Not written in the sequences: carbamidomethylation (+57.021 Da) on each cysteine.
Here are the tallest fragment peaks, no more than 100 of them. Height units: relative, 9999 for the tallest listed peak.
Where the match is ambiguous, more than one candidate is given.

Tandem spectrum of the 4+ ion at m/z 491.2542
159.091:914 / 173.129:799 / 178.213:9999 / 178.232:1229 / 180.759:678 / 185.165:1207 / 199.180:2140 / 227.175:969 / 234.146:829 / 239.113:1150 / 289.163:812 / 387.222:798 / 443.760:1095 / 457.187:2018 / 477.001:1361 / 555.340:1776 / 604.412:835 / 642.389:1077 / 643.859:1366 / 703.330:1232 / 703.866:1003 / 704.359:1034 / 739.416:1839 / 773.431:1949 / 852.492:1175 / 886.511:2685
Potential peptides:
1. HTSMYDK[+114.0429]VLMLRPEK: strong, 90%
Calculated monoisotopic mass: 1960.9863 Da; Matched intensity: 26%; Cleavages seen: 5 of 14; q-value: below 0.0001; From protein: General transcription factor 3C polypeptide 5 (GTF3C5, Q9Y5Q8); Protein positions: 142-156
Explained peaks: y5 at 642.389; y6 at 773.431; y6++ at 387.222; y7 at 886.511; y7++ at 443.760; b2 at 239.113; b4 at 457.187

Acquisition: Organism(s): Homo sapiens. Sample conditions: strain: HEK293T; material: cells; genotype: mysterin RING finger and ATPase mutant (H4014N/K2426A/K2775A) overexpression; extract: K-ε-GG ubiquitin remnant peptide enrichment. The digesting enzyme was trypsin. The instrument in this experiment was Orbitrap Fusion Lumos; ions were fragmented by HCD.